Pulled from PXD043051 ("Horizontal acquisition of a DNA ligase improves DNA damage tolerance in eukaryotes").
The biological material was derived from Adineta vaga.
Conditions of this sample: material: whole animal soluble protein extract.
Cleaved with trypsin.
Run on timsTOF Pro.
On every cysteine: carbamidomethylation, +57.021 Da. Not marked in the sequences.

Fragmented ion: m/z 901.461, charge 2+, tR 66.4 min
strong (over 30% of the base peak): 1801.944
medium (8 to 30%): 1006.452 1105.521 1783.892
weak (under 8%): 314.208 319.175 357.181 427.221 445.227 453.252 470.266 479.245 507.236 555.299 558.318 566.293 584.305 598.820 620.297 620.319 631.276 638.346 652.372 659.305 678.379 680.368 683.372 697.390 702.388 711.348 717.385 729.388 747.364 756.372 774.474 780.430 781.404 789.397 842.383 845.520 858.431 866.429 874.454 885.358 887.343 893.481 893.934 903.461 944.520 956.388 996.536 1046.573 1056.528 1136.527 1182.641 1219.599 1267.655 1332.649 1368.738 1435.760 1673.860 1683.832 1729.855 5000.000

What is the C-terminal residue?
Arginine (R).

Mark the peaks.
1006.452 y9+ | 1105.521 y10+ | 357.181 b3+ | 697.390 b6+ | 584.305 b5+ | 1332.649 y12+ | 470.266 b4+ | 789.397 y7+ | 319.175 y3+ | 555.299 y5+ | 566.293 b5-H2O+ | 680.368 b6-NH3+

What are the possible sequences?
ELNINLVGCSFHVGSR
Confidence: near certain, 99%